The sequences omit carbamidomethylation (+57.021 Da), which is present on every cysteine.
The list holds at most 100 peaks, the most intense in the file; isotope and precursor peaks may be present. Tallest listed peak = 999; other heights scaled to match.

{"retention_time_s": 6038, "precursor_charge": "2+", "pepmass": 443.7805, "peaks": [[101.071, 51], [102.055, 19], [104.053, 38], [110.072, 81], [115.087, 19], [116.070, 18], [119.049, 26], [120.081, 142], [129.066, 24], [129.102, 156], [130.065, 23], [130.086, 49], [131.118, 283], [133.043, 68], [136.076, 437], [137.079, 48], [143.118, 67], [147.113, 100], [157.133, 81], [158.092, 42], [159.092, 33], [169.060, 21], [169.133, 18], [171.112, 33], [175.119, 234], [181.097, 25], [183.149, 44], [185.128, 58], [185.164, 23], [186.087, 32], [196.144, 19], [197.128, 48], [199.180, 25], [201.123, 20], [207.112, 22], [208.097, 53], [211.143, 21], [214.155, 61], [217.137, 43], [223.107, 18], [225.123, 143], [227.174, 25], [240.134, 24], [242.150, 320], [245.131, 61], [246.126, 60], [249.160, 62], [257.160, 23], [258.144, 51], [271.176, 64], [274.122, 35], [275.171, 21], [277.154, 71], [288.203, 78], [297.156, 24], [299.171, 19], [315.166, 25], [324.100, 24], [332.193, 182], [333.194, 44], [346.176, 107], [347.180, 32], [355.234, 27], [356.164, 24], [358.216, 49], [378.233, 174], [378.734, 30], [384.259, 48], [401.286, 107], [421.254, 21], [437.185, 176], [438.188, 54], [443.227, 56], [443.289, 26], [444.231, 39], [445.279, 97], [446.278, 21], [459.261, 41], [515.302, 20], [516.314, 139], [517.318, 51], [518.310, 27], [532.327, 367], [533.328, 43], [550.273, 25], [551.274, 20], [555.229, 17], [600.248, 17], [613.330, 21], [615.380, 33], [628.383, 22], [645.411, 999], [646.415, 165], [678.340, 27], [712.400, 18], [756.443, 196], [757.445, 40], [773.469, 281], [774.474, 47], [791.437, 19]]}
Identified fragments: 101.071 is Q immonium, 104.053 is M immonium, 158.092 is y1-NH3, 175.119 is y1, 199.180 is LL-CO internal, 214.155 is a2, 217.137 is IM-CO internal, 225.123 is b2-NH3, 227.174 is LL internal, 242.150 is b2, 245.131 is IM internal, 271.176 is y2-NH3, 288.203 is y2, 355.234 is b3, 358.216 is IML internal, 384.259 is y3-NH3, 401.286 is y3, 515.302 is y4-NH3, 532.327 is y4, 533.328 is y4 13C, 628.383 is y5-NH3, 645.411 is y5, 646.415 is y5 13C, 756.443 is y6-NH3, 757.445 is y6-NH3 13C, 773.469 is y6, 774.474 is y6 13C
Proposed sequence: IQIMLLR (very high)
Modifications: none | Calculated mass: 885.5470 Da | Precursor error: -0.6 ppm | Bond coverage: 6 of 6 | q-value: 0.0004 | Protein's organism: Mus musculus | Neutral mass: 885.546 Da | Residues whose order the peaks leave open: none

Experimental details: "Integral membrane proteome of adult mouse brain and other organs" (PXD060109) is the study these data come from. The sample material stems from Mus musculus. The sample: genotype: wild type; material: kidney; extract: integral membrane fraction (carbonate-extracted); time: adult. The proteins underwent trypsin digestion.